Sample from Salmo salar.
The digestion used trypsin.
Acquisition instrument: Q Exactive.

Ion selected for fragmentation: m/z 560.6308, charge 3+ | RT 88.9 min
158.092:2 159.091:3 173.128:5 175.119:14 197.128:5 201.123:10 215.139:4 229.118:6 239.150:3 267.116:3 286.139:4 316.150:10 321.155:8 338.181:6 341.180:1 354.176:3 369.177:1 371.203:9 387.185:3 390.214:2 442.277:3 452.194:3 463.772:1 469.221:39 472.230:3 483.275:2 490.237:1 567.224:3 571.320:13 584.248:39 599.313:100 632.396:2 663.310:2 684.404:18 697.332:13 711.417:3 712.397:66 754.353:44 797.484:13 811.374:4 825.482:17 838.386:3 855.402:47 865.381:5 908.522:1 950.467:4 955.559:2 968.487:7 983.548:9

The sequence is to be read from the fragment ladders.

Neutral mass 1678.871 Da (precursor m/z 560.6308, 3+).

The y-ion series, read from the C-terminus, with a start of 19.018 (water plus a proton):
y1 175.119: +156.101 = R
y2 338.181: +163.062 = Y
y3 469.221: +131.040 = M
y4 584.248: +115.027 = D
y5 697.332: +113.084 = L/I
y6 754.353: +57.021 = G
y7 855.402: +101.049 = T
y8 968.487: +113.085 = L/I
Interval from the last y ion to the full peptide (MH+): 711.39 = a stretch of undetermined residues

b ions read from the N-terminal end; the starting point is a proton (1.007):
b? 371.203: +370.196 = a stretch of undetermined residues
b? 599.313: +228.110 = a gap, perhaps D + L/I, or E + V, or M + P
b? 712.397: +113.084 = L/I
b? 825.482: +113.085 = L/I
b? 983.548: +158.066 = a gap, perhaps A + S, or G + T

That gives [gap 370.196][gap 228.110]LLTGLDMYR; these steps do not settle the rest. I and L are not distinguished.

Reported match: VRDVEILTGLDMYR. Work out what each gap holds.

370.196: VRD, 370.196 by calculation
228.110: VE, 228.111 by calculation
Its calculated mass is 1678.871 Da, and the precursor gives 1678.871.

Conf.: almost certain, 99%
Peak labels:
ion	m/z
y1-NH3+	158.09
y1+	175.12
int. LT-H2O	197.13
int. VE-CO	201.12
int. LT	215.14
int. VE	229.12
b2-NH3+	239.15
int. GLD	286.14
y2-NH3+	321.16
y2+	338.18
b3-NH3+	354.18
b3+	371.20
int. TGLD	387.19
y3-NH3+	452.19
b8++	463.77
y3+	469.22
b9-H2O++	483.28
y4-NH3+	567.22
a5+	571.32
y4+	584.25
b5+	599.31
a6+	684.40
y5+	697.33
b6+	712.40
y6+	754.35
a7+	797.48
b7+	825.48
y7+	855.40
b8-H2O+	908.52
y8-H2O+	950.47
a9+	955.56
y8+	968.49
b9+	983.55